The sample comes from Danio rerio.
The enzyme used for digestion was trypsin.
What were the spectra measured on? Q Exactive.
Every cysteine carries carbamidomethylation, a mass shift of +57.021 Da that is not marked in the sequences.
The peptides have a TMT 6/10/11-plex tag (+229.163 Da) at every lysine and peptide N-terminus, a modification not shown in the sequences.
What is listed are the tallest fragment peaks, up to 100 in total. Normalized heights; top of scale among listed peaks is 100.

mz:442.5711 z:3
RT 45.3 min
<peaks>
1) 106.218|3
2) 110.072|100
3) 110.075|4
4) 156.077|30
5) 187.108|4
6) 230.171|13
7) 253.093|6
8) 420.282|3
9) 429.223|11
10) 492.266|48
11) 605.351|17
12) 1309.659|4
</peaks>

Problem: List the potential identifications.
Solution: FDIHDVTLH (confidence 0.99)

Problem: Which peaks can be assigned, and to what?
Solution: {"imm H": 110.072, "b2": 492.266, "y1": 156.077, "b3": 605.351, "cleaved tag": 230.171, "b5^2+": 429.223, "internal HD": 253.093}

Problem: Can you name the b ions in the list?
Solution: b2, b3 and b5.

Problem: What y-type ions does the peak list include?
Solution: y1.